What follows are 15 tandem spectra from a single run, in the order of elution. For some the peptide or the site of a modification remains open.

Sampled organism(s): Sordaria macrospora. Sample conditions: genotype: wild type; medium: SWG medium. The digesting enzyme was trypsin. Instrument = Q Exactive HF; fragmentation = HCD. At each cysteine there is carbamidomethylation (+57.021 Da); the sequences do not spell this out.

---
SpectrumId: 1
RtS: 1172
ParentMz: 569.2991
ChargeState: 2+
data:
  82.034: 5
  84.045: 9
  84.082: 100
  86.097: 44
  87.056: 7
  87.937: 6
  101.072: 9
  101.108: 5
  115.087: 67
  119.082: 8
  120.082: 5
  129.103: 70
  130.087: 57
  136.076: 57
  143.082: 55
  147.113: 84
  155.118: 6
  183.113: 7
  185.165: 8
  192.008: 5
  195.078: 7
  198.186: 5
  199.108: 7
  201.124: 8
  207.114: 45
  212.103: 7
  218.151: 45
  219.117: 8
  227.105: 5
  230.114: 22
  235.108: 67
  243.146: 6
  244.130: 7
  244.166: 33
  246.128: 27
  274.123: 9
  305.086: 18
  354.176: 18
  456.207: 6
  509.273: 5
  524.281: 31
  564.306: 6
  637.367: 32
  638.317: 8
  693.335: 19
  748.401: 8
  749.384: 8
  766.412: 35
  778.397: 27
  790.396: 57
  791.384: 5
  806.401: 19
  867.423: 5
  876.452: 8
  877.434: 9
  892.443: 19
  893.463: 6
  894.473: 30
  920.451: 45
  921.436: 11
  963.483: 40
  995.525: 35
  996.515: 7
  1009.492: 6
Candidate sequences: no confident match
Precursor neutral mass: 1136.584 Da

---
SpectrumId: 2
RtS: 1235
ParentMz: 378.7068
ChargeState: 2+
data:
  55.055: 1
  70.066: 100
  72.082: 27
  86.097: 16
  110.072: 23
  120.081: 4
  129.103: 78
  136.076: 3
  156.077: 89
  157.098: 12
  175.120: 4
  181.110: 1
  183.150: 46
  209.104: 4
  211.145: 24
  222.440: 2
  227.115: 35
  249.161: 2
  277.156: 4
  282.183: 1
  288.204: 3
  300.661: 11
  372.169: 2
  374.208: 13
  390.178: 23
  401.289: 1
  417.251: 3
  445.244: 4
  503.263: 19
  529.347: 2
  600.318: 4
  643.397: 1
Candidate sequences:
#1 GVPLYAH | 0.98
Modified residues: none
Precursor neutral mass: 755.399 Da
Stretches of unproven order: G1-V2
Peak labels: imm(P) at 70.066, y1 at 156.077, a2 at 129.103, internal PL-CO at 183.150, y2 at 227.115, imm(V) at 72.082, internal PL at 211.145, y3 at 390.178, imm(H) at 110.072, y4 at 503.263, imm(L/I) at 86.097, internal PLY at 374.208, b2 at 157.098, y5 2+ at 300.661, y5 at 600.318, y2-H2O at 209.104, internal PLYA at 445.244, internal LY at 277.156, imm(Y) at 136.076, y3-H2O at 372.169, internal LY-CO at 249.161

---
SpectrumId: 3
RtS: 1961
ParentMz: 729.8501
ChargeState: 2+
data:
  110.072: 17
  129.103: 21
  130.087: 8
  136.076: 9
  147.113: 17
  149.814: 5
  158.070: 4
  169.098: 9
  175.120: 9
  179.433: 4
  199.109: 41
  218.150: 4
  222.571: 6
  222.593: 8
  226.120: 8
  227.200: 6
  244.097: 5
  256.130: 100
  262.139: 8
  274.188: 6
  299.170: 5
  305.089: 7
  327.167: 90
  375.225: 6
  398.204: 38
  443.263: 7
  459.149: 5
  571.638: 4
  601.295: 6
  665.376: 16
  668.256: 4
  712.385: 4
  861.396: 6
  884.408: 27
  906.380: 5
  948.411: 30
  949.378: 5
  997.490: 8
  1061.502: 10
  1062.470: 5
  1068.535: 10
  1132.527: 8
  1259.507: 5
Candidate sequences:
#1 (+27.99)-VAGAAISSHM(+15.99)DIDK | 0.90
Modified residues: formylation on the N-terminus and oxidation on M10
Precursor neutral mass: 1457.686 Da
Stretches of unproven order: V1-A2, S7-D11
Peak labels: b3 at 256.130, b4 at 327.167, b2 at 199.109, b5 at 398.204, y8 at 948.411, y8-CH4SO at 884.408, y1-H2O at 129.103, imm(H) at 110.072, y1 at 147.113, y10-CH4SO at 1068.535, y9 at 1061.502, y2 at 262.139, y1-NH3 at 130.087, y10 at 1132.527, y3 at 375.225, a4 at 299.170

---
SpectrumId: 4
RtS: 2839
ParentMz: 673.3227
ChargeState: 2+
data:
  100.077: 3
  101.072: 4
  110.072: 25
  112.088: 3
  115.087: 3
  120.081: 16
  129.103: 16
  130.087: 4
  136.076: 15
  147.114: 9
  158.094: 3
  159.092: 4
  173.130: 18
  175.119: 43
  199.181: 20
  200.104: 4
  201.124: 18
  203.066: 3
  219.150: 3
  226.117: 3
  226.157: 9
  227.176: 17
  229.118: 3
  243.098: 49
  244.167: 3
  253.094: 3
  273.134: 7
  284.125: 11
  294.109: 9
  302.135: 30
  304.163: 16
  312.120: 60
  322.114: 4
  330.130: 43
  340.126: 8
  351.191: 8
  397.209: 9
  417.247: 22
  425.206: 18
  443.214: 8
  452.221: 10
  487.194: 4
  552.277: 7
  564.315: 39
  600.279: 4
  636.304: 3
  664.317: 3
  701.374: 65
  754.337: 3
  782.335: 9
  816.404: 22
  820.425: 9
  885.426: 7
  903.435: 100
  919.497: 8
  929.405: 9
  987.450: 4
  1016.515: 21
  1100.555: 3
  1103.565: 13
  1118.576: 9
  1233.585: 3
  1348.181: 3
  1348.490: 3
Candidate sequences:
#1 (+27.99)-VDSLSDHFIER | 0.90
Modified residues: formylation on the N-terminus
Precursor neutral mass: 1344.631 Da
Stretches of unproven order: V1-D2
Peak labels: y7 at 903.435, y5 at 701.374, b3-H2O at 312.120, b2 at 243.098, y1 at 175.119, b3 at 330.130, y4 at 564.315, a3 at 302.135, imm(H) at 110.072, y6 at 816.404, y3 at 417.247, y8 at 1016.515, internal SL at 201.124, internal SL-CO at 173.130, b4-H2O at 425.206, imm(F) at 120.081, y2 at 304.163, y7 2+ at 452.221, b8 at 929.405, b7 at 782.335, b4 at 443.214, y5 2+ at 351.191, internal SDH at 340.126, y7-H2O at 885.426, y9 2+ at 552.277, internal SDH-H2O at 322.114, internal SDHF at 487.194, y1-NH3 at 158.094, imm(R-NH3) at 112.088, internal DH at 253.094, a1 at 100.077, a7 at 754.337, internal DS at 203.066, precursor-H2O 2+ at 664.317

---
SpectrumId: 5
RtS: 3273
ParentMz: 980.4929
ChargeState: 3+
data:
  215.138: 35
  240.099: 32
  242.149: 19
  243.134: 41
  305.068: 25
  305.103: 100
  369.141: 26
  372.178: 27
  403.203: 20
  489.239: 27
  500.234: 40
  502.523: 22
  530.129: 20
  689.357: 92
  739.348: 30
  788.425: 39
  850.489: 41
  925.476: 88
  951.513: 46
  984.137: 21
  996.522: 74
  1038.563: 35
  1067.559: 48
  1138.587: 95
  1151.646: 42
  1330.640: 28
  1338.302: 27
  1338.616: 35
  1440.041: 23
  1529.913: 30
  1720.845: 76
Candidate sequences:
#1 LEEQLAQGVYSPGGNAWAAAHVSLGEQR selected as M+1 | 0.90
Modified residues: none
Precursor neutral mass: 2938.457 Da (M+1 peak)
Stretches of unproven order: L1-E2, L5-S11, P12-W17, S23-L24, G25-R28
Peak labels: y11 at 1138.587, y6 at 689.357, y8 at 925.476, y17 at 1720.845, y9 at 996.522, y10 at 1067.559, b2 at 243.134, b4 at 500.234, y7 at 788.425, a2 at 215.138, b3 at 372.178, y4 at 489.239, internal QL at 242.149

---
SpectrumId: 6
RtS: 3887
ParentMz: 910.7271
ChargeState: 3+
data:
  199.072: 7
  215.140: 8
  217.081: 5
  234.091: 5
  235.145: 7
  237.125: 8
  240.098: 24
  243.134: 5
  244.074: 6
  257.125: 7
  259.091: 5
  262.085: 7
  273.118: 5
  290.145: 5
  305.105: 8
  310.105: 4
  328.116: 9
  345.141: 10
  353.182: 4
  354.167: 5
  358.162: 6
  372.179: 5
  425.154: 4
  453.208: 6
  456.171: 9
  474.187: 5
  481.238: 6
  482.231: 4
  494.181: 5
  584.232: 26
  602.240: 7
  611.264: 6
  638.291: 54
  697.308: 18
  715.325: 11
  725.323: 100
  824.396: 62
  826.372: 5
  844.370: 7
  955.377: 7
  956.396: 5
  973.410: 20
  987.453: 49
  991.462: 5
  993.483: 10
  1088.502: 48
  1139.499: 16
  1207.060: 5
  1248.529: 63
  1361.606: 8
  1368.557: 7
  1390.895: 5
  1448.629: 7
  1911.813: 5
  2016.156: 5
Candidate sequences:
#1 ESEQQLEEFCSICTYVSGQYDR selected as M+2 | 0.99
Modified residues: only the fixed ones
Precursor neutral mass: 2729.159 Da (M+2 peak)
Stretches of unproven order: E1-S2, E3-Q4, F9-C10, G18-Q19, D21-R22
Peak labels: y6 at 725.323, y10 at 1248.529, y7 at 824.396, y5 at 638.291, y8 at 987.453, y9 at 1088.502, b5-H2O at 584.232, b8 at 973.410, b6-H2O at 697.308, b6 at 715.325, internal SEQ at 345.141, b4-H2O at 456.171, b3-H2O at 328.116, internal LE-CO at 215.140, y11 at 1361.606, b7 at 844.370, b5 at 602.240, y12 at 1448.629, internal CT at 262.085, internal QQ at 257.125, b2-H2O at 199.072, y3 at 453.208, internal CT-H2O at 244.074, internal EE at 259.091, y2-NH3 at 273.118, b4 at 474.187, b8-NH3 at 956.396, internal CT-CO at 234.091, internal LEE at 372.179, b2 at 217.081, internal LEE-H2O at 354.167, y2 at 290.145, internal LE at 243.134

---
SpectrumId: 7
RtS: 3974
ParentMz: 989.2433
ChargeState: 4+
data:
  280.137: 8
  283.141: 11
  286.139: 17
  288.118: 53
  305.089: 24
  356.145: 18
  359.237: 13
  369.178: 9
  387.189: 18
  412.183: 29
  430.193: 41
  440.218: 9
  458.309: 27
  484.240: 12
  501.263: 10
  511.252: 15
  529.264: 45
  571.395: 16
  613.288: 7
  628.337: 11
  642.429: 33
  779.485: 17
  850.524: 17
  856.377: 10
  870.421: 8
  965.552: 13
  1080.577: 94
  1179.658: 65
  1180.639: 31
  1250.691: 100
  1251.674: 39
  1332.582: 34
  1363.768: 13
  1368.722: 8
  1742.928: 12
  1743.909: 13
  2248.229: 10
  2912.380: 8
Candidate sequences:
#1 AATGEVVSPEELGGGAMHSSVSGVTDYLAVDDAHAIVLAR selected as M+2 | 0.90
Modified residues: none
Precursor neutral mass: 3952.944 Da (M+2 peak)
Stretches of unproven order: A1-E5, S8-V24, T25-Y27, L38-R40
Peak labels: y12 at 1250.691, y10 at 1080.577, y11 at 1179.658, internal TGE at 288.118, b6 at 529.264, b5 at 430.193, y6 at 642.429, b5-H2O at 412.183, y4 at 458.309, internal TGEV at 387.189, internal PEE at 356.145, internal GEV at 286.139, y8 at 850.524, y7 at 779.485, y5 at 571.395, b6-H2O at 511.252, y9 at 965.552, y3 at 359.237, y13 at 1363.768, y16 at 1742.928, b4-H2O at 283.141, b7 at 628.337, a6 at 501.263

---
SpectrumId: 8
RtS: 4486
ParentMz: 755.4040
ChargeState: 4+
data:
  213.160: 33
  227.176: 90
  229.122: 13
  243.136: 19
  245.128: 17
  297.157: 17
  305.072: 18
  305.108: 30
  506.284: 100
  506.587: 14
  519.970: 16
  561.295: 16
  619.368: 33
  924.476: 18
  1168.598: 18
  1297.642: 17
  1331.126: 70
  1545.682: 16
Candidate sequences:
#1 IIIEVNTAIPSFDGLHDITFSDLPPHR selected as M+1 | 0.55
#2 other | 0.45
Precursor neutral mass: 3017.587 Da (M+1 peak)
Peak labels: y4 at 506.284, b2 at 227.176, y5 at 619.368, internal IE at 243.136, y21 2+ at 1168.598, y4-NH3 2+ at 245.128, y11 at 1297.642

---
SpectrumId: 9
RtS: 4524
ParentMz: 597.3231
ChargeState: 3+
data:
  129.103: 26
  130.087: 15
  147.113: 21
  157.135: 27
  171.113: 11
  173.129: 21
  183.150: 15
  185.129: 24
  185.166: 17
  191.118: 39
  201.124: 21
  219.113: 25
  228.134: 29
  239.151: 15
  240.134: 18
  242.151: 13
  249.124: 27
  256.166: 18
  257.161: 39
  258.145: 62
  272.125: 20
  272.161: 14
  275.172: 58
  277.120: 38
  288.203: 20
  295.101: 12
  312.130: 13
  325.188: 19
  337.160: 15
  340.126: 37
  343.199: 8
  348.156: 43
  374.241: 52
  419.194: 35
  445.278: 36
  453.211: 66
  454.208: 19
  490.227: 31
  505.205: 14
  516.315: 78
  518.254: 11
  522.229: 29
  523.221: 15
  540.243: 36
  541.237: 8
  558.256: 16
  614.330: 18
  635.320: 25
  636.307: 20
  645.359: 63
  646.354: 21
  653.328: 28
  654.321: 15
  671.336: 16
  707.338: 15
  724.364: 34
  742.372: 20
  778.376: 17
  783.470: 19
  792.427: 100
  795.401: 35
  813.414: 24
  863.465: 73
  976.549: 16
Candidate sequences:
#1 EGGNLSLAALAFEAAVQK selected as M+1 | 0.99
Modified residues: none
Precursor neutral mass: 1788.947 Da (M+1 peak)
Stretches of unproven order: E1-S6
Peak labels: y7 at 792.427, y5 at 516.315, y8 at 863.465, b5-H2O at 453.211, y6 at 645.359, y2-NH3 at 258.145, y2 at 275.172, y3 at 374.241, internal AFE at 348.156, internal AF-CO at 191.118, y2-H2O at 257.161, internal FE at 277.120, b4-H2O at 340.126, b6-H2O at 540.243, y4 at 445.278, b9-H2O at 795.401, internal AFEA at 419.194, b8-H2O at 724.364, internal NL at 228.134, b7-H2O at 653.328, internal FE-CO at 249.124, internal LA-CO at 157.135, y1-H2O at 129.103, internal AF at 219.113, b9 at 813.414, internal LA at 185.129, internal LS at 201.124, internal LS-CO at 173.129, y1 at 147.113, internal EAA at 272.125, b8 at 742.372, internal LAA at 256.166, b7 at 671.336, b6 at 558.256, y9 at 976.549, y1-NH3 at 130.087, internal SLA at 272.161, internal AAV at 242.151, internal AV at 171.113, internal SLAA at 343.199

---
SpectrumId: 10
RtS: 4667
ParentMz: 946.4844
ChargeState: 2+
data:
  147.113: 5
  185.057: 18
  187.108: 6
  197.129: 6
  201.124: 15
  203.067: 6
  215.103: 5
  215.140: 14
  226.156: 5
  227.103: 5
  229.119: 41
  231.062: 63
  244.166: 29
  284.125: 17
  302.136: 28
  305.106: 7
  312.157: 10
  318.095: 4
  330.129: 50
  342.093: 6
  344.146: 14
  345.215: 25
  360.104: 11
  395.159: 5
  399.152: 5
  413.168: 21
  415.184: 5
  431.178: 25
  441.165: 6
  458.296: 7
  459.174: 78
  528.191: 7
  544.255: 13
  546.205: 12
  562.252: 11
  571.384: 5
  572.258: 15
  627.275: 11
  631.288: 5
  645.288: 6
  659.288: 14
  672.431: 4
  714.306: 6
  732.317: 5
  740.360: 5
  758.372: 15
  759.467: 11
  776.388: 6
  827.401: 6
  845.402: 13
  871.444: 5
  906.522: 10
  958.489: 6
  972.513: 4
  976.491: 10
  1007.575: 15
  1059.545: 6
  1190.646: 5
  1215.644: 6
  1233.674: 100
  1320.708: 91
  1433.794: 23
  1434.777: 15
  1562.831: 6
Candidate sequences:
#1 N(+0.98)DVEISPETFSTIITPK | 0.98
Modified residues: deamidation on N1
Precursor neutral mass: 1890.954 Da
Stretches of unproven order: N1-D2, P7-E8
Peak labels: y11 at 1233.674, y12 at 1320.708, b4 at 459.174, b2 at 231.062, b3 at 330.129, internal VE at 229.119, y2 at 244.166, a3 at 302.136, y3 at 345.215, a4 at 431.178, y13 at 1433.794, b5 at 572.258, internal IS at 201.124, y9 at 1007.575, internal TI at 215.140, internal DVE at 344.146, b6 at 659.288, internal PETFS at 562.252, y7 at 759.467, y8 at 906.522, y4 at 458.296, internal TI-H2O at 197.129, internal DV-CO at 187.108, a2 at 203.067, b4-H2O at 441.165, y14 at 1562.831, internal PE at 227.103, y1 at 147.113, y5 at 571.384, internal DV at 215.103, y2-H2O at 226.156, internal SPET at 415.184, y6 at 672.431

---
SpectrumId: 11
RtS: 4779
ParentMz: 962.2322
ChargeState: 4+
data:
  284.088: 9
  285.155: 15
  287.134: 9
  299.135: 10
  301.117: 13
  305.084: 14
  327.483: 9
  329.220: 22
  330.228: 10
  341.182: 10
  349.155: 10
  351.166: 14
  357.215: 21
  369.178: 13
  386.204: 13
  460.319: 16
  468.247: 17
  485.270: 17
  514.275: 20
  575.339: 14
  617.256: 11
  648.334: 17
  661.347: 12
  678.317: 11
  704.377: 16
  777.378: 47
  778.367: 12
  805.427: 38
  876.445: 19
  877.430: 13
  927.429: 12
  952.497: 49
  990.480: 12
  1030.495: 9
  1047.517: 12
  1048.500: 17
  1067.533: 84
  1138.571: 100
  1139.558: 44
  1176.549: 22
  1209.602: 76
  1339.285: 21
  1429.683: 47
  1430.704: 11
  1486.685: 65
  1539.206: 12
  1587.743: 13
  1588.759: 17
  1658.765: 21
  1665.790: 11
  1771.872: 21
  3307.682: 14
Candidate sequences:
#1 VTGVQYEVNGESQTLDGPVVLATGGYAADFTEDSLLK selected as M+2 | 0.95
Modified residues: none
Precursor neutral mass: 3844.900 Da (M+2 peak)
Stretches of unproven order: V1-V4, S12-V20, G25-Y26, S34-K37
Peak labels: y10 at 1138.571, y9 at 1067.533, y11 at 1209.602, y14 at 1486.685, y8 at 952.497, y13 at 1429.683, b7 at 777.378, y7 at 805.427, a4 at 329.220, b11 at 1176.549, b4 at 357.215, y16 at 1658.765, y17 at 1771.872, b8 at 876.445, b5-NH3 at 468.247, b6 at 648.334, b5 at 485.270, b15-NH3 at 1588.759, y4 at 460.319, y6 at 704.377, internal GVQ at 285.155, y5 at 575.339, internal DGPV at 369.178, internal TGVQ at 386.204, y15 at 1587.743, y17-H2O 2+ at 877.430, b10 at 1047.517, b9 at 990.480, y12-NH3 2+ at 678.317, b10-NH3 at 1030.495, internal ATGG at 287.134

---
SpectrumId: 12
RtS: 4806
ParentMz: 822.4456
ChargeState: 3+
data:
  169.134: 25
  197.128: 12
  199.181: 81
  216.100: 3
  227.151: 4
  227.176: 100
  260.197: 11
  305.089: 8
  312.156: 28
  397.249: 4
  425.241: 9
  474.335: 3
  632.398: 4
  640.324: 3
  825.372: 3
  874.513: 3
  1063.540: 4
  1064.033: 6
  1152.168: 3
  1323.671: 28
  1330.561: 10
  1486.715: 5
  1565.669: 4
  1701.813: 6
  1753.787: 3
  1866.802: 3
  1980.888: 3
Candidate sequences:
#1 ILIPVDLSQYPSNEELASTLLK, carrying a sodium ion in place of a proton (+21.982 Da) at an undetermined site | 0.40
#2 other | 0.60
Precursor neutral mass: 2464.315 Da
Peak labels: b2 at 227.176, a2 at 199.181, y12 at 1323.671, internal PVD at 312.156, internal PV-CO at 169.134, internal PV at 197.128, y2 at 260.197, internal IPVD at 425.241, y15 at 1701.813, y19 2+ isotope at 1064.033, y13 at 1486.715, y6 at 632.398, y19 2+ at 1063.540, y4 at 474.335, y8 at 874.513, internal SQ at 216.100

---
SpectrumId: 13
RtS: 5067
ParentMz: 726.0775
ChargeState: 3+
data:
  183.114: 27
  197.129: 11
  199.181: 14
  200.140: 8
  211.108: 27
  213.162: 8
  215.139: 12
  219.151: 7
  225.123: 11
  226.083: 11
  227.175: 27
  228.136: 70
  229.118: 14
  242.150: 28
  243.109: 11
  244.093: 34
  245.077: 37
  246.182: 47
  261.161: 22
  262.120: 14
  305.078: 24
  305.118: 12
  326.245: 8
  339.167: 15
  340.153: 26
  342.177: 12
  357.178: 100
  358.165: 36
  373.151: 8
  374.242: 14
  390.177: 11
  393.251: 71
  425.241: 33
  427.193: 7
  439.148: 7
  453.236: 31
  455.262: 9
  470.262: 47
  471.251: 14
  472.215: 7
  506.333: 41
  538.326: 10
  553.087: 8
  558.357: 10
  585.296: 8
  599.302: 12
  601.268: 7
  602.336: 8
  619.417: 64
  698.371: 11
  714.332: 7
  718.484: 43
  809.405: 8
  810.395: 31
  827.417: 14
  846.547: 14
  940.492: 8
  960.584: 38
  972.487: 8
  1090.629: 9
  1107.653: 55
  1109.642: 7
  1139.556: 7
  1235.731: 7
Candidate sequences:
#1 LNELLDELQFNQVIIFVK selected as M+1 | 0.99
Modified residues: none
Precursor neutral mass: 2175.211 Da (M+1 peak)
Stretches of unproven order: L1-N2, L5-D6, V17-K18
Peak labels: b3 at 357.178, y3 at 393.251, b2 at 228.136, y5 at 619.417, y9 at 1107.653, b4 at 470.262, y2 at 246.182, y6 at 718.484, y4 at 506.333, y8 at 960.584, internal DE at 245.077, internal NE at 244.093, b4-NH3 at 453.236, b7-NH3 at 810.395, internal LQ at 242.150, b2-NH3 at 211.108, internal LL at 227.175, b3-NH3 at 340.153, internal IF at 261.161, b3-H2O at 339.167, y7 at 846.547, internal FN at 262.120, internal LL-CO at 199.181, internal IIF at 374.242, b7 at 827.417, internal LD at 229.118, internal NQV at 342.177, internal NQ at 243.109, internal QFN at 390.177, b6 at 698.371, internal NE-H2O at 226.083, y3 2+ at 197.129, internal NQVI at 455.262, y9-NH3 at 1090.629, a2 at 200.140, internal VI at 213.162, b8 at 940.492, internal VII at 326.245, b7-H2O at 809.405, y10 at 1235.731

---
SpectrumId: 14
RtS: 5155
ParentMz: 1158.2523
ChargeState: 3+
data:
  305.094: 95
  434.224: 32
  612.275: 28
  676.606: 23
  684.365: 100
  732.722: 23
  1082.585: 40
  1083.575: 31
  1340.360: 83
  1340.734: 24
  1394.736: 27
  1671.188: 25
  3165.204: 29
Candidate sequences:
#1 WTDGGLLEGELVNVSDLDYALQGDLIHISEAK selected as M+2 | 0.40
#2 WTDGGLLEGELVN(+0.98)VSDLDYALQGDLIHISEAK selected as M+1 | 0.15
#3 other | 0.45
The 1 Da shift has two readings: isotope or deamidation.
Precursor neutral mass: 3471.735 Da (M+2 peak)
Peak labels under the best match: y6 at 684.365, y10 at 1082.585, y4 at 434.224, b6-H2O at 612.275

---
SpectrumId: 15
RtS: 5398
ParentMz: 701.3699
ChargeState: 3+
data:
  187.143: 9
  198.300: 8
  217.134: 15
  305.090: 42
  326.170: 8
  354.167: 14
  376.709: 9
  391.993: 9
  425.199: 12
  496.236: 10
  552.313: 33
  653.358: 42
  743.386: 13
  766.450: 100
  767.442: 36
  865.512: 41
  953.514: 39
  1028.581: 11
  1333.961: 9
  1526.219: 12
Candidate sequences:
#1 GNPFVETTLNYVLTYITR selected as M+1 | 0.40
#2 GN(+0.98)PFVETTLNYVLTYITR | 0.35
#3 GNPFVETTLN(+0.98)YVLTYITR | 0.20
The 1 Da shift has two readings: isotope or deamidation.
Precursor neutral mass: 2101.088 Da (M+1 peak)
Peak labels under the best match: y6 at 766.450, y5 at 653.358, y7 at 865.512, y4 at 552.313, y8 at 1028.581